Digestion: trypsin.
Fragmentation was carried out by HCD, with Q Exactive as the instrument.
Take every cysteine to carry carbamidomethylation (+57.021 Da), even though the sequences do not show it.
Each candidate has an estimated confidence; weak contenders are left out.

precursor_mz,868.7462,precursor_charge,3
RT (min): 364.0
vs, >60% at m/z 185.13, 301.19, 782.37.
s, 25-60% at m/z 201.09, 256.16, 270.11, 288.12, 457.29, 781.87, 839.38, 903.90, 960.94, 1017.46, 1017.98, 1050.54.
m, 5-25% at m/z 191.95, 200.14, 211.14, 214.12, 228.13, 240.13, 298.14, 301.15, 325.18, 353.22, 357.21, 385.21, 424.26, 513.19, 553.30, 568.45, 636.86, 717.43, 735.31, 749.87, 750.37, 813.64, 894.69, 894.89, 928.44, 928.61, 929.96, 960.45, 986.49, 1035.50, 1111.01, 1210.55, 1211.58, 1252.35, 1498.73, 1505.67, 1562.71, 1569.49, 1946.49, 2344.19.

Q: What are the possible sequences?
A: ALAESVNIEDGPNEDGEM[Oxidation]FLRPGK
Reliability: very high, 99%

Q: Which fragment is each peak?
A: 185.13 b2; 200.14 internal NI-28; 201.09 internal AE; 214.12 internal VN; 228.13 internal NI; 256.16 b3; 270.11 internal DGP; 288.12 internal AES; 301.19 y3; 357.21 a4; 385.21 b4; 457.29 y4; 513.19 internal PNEDG; 553.30 b6-18; 717.43 y6; 749.87 y14-64^2; 750.37 y14-64^2 M+1; 781.87 y14^2; 782.37 y14^2 M+1; 839.38 y15^2; 894.89 y16-18^2; 903.90 y16^2; 928.44 y17-64^2; 960.45 y17^2; 960.94 y17^2 M+1; 1017.46 y18^2; 1050.54 y9; 1210.55 y22^2; 1562.71 y14

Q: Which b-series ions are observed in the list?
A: b2, b3 and b4.